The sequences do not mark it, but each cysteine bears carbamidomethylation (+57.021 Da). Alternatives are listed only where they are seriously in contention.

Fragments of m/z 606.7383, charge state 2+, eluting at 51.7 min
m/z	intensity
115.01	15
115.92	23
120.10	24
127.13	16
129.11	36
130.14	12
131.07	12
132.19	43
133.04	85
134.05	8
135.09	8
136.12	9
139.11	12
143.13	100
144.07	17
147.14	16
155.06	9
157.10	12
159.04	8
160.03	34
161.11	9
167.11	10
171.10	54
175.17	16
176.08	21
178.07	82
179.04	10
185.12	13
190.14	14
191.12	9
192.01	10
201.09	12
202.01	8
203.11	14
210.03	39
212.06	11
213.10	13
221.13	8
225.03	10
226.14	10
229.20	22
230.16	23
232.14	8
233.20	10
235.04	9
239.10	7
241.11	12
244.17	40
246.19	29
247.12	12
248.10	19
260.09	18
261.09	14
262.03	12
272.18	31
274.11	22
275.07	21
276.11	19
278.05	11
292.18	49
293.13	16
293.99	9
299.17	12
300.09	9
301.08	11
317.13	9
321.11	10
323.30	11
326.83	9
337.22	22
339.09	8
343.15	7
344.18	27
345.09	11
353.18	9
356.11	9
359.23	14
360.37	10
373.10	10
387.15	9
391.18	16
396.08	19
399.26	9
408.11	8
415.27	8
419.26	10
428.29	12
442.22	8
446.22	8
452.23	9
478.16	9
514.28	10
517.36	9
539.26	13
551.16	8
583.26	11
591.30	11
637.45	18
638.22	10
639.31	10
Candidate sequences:
1) AVLDDCSCCL [probable]
Molecular formula: C46H77N13O19S3
Share of listed intensity explained: 17%
Cleavages seen: 7 of 9
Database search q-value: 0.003
Precursor neutral mass: 1211.462 Da
Cleavage: one end was not made by the enzyme
Annotated peaks: 132.19: y1, 143.13: a2, 171.10: b2, 292.18: y2, 399.26: b4, 452.23: y3, 514.28: b5, 539.26: y4

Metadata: Digestion enzyme: trypsin. Fragment ions were generated by HCD. Fragment masses are of low resolution, good to about 0.5 m/z.